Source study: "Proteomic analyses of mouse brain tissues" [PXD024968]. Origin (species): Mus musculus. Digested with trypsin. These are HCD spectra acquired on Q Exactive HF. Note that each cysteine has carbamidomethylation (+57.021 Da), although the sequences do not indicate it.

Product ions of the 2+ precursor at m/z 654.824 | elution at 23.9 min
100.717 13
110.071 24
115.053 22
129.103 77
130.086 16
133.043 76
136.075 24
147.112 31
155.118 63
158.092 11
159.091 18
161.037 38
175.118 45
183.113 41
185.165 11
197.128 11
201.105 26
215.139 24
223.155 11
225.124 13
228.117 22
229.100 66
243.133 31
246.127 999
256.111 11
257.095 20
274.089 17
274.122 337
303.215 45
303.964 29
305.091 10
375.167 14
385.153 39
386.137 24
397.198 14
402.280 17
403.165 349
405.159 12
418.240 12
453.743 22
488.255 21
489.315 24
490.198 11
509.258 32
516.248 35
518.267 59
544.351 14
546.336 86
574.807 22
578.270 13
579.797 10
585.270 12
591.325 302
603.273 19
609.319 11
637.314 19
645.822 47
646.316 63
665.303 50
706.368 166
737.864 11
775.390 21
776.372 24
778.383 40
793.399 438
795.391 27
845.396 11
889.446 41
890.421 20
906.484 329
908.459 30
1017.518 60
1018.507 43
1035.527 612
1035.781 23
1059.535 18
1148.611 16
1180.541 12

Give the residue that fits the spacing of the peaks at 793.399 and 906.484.
Between the peaks lies a gap of 113.085, matching leucine or isoleucine (L/I), for which the residue mass is 113.084.

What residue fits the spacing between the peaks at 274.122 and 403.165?
Peak-to-peak difference 129.043; matches glutamate (E), residue mass 129.043.

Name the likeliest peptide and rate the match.
CIELSCGSVRK, high

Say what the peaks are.
246.127 -> a2, 1035.527 -> y9, 793.399 -> y7, 403.165 -> b3, 274.122 -> b2, 906.484 -> y8, 706.368 -> y6, 546.336 -> y5, 129.103 -> y1-H2O, 133.043 -> a1, 646.316 -> prec-NH3 2+, 1017.518 -> y9-H2O, 518.267 -> y9 2+, 645.822 -> prec-H2O 2+, 303.215 -> y2, 1018.507 -> y9-NH3, 889.446 -> y8-NH3, 385.153 -> b3-H2O, 516.248 -> b4, 509.258 -> y9-H2O 2+, 147.112 -> y1, 243.133 -> internal IE, 489.315 -> y4, 776.372 -> y7-NH3, 215.139 -> internal IE-CO, 574.807 -> y10 2+, 453.743 -> y8 2+, 488.255 -> a4, 775.390 -> y7-H2O, 603.273 -> b5, 402.280 -> y3, 1148.611 -> y10, 130.086 -> y1-NH3, 375.167 -> a3, 397.198 -> y7 2+, 225.124 -> internal IE-H2O, 585.270 -> b5-H2O, 490.198 -> internal ELSC, 256.111 -> b2-H2O, 305.091 -> internal SCG

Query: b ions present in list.
b2, b3, b4 and b5.

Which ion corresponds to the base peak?
Assignment for m/z 246.127: a2, i.e. the first 2 residues (CI), charge 1+, minus CO.

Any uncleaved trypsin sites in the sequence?
Cleavage did not occur after R10; the total is 1.

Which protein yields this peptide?
Sodium/potassium-transporting ATPase subunit alpha-2 (Atp1a2, Q6PIE5), residues 457 to 467.